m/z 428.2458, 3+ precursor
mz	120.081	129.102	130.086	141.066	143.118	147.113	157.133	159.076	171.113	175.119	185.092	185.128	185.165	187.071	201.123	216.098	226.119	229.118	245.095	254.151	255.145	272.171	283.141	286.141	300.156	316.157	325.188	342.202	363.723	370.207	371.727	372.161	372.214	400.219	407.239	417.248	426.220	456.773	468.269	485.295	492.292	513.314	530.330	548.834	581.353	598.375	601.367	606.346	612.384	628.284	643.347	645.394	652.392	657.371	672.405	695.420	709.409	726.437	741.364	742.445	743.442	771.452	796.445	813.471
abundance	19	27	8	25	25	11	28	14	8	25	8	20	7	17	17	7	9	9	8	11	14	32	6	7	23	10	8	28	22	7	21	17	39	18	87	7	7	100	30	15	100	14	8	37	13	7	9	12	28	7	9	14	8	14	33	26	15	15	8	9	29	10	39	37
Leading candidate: ADLAVSGAIGRPR
Certainty: 99%
Modified residues: none
Theoretical neutral mass: 1281.7153 Da
Precursor error: +0.2 ppm
Matched intensity: 56%
Backbone bonds with an ion: 10 of 12
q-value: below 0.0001
Source protein: Transcriptional regulator Rv0485 (Rv0485, P9WKV1)
Residues: 85-97
Organism: Mycobacterium tuberculosis
Observed mass: 1281.716 Da
Order not fixed by the main ion series: G7-A8, G10-R11
Peak identities: {"143.118": "int AV-CO", "159.076": "a2", "171.113": "int AV", "175.119": "y1", "187.071": "b2", "201.123": "int DL-CO", "216.098": "int SGA", "229.118": "int DL", "255.145": "y2-NH3", "272.171": "y2", "300.156": "b3", "363.723": "y7^2+", "407.239": "y8^2+", "456.773": "y9^2+", "468.269": "y4-NH3", "485.295": "y4", "492.292": "y10^2+", "548.834": "y11^2+", "581.353": "y5-NH3", "598.375": "y5", "606.346": "y12^2+", "652.392": "y6-NH3", "709.409": "y7-NH3", "726.437": "y7", "796.445": "y8-NH3", "813.471": "y8"}
Further peaks fit a co-eluting peptide: IAAAIIER, 2+, precursor 428.77. Ions: b2 185.128, y3 417.248, y4 530.330, y5 601.367, y6 672.405, y7 743.442

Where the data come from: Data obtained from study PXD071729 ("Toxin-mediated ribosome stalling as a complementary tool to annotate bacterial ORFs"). In terms of species, the sample is from Mycobacterium tuberculosis H37Rv. The peptides result from digestion with trypsin. Tandem mass spectra were obtained on Orbitrap Eclipse.